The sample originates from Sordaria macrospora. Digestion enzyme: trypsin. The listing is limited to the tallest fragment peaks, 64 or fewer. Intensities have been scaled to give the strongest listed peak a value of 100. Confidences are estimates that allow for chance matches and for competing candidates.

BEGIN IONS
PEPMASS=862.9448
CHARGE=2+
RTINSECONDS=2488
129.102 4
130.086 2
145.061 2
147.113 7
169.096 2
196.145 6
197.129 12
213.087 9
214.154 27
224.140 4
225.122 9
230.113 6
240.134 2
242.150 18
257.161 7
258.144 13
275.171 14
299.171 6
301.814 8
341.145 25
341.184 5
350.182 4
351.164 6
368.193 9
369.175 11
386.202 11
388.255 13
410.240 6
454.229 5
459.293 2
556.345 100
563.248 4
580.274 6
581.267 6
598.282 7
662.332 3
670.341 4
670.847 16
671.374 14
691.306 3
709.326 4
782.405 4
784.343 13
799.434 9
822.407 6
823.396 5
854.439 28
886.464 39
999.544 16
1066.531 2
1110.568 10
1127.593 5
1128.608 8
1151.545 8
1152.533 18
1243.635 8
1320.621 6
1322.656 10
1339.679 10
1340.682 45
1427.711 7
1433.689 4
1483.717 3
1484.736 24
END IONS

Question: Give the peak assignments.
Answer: [(129.102, "y1-H2O"), (130.086, "y1-NH3"), (145.061, "internal GS"), (147.113, "y1"), (169.096, "internal PA"), (213.087, "internal PD"), (214.154, "a2"), (224.140, "b2-H2O"), (225.122, "b2-NH3"), (242.150, "b2"), (257.161, "y2-H2O"), (258.144, "y2-NH3"), (275.171, "y2"), (299.171, "b3"), (341.145, "internal PDQ"), (368.193, "b4-H2O"), (369.175, "b4-NH3"), (386.202, "b4"), (388.255, "y3"), (410.240, "internal PALQ"), (454.229, "internal PDQL"), (459.293, "y4"), (556.345, "y5"), (580.274, "b6-H2O"), (598.282, "b6"), (670.341, "y12^2"), (671.374, "y6"), (782.405, "y7-NH3"), (799.434, "y7"), (822.407, "b8-NH3"), (854.439, "p-NH3^2"), (886.464, "y8"), (999.544, "y9"), (1110.568, "y10-NH3"), (1127.593, "y10"), (1151.545, "b11-H2O"), (1320.621, "b13-NH3"), (1322.656, "y12-NH3"), (1339.679, "y12"), (1433.689, "b14-NH3")]

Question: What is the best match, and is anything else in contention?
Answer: QLGSPDQLSQDPALQK - confident, 99%

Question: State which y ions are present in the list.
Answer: y1, y2, y3, y4, y5, y6, y7, y8, y9, y10 and y12.

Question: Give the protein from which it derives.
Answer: Coatomer subunit alpha (SMACR_03535, A0A8S8ZZB5), residues 1070 to 1085.

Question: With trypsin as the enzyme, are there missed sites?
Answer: There are none.